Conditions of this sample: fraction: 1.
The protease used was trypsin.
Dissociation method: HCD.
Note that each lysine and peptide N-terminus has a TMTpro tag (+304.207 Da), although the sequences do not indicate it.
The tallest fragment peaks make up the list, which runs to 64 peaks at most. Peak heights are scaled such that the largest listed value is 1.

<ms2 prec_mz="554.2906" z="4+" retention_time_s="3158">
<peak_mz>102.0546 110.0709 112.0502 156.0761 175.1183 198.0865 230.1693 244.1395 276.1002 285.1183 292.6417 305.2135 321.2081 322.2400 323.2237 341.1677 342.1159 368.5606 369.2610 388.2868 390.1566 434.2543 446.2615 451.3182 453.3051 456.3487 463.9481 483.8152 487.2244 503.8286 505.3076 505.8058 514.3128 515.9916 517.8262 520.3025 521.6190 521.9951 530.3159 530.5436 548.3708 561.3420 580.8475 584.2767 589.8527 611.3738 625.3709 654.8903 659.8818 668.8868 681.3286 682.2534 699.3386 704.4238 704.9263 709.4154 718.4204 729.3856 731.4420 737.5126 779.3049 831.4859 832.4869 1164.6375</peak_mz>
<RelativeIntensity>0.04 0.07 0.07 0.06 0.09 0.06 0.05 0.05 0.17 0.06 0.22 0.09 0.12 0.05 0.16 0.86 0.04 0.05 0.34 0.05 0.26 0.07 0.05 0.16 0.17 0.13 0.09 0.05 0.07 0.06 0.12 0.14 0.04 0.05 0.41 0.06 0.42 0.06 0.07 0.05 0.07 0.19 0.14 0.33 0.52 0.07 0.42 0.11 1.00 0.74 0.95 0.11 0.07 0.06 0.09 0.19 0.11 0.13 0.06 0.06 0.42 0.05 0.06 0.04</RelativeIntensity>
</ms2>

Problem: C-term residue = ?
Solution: It is arginine (R).

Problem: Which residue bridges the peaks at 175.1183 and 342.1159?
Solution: gap=166.9976; residue=serine (S) with phosphorylation; residue mass=166.9984

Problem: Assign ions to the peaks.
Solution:
175.12 → y1+ +R
342.12 → y2+ +S(+79.97)
682.25 → y5+ +PQD
779.30 → y6+ +P
390.16 → y6++
737.51 → b1+ +K
369.26 → b1++
453.31 → b3++ +PA
517.83 → b4++ +E
561.34 → b5++ +S
589.85 → b6++ +G
625.37 → b7++ +A
668.89 → b8++ +S
718.42 → b9++ +V
244.14 → y2-H3PO4+
487.22 → y4-H3PO4+
584.28 → y5-H3PO4+
292.64 → y5-H3PO4++
681.33 → y6-H3PO4+
341.17 → y6-H3PO4++
580.85 → b6-H2O++
659.88 → b8-H2O++
709.42 → b9-H2O++
102.05 → imm. E
305.21 → tag ion

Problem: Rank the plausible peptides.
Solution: KPAESGASVPPQDS(+79.97)R [99%]

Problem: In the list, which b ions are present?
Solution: b1, b3, b4, b5, b6, b7, b8 and b9.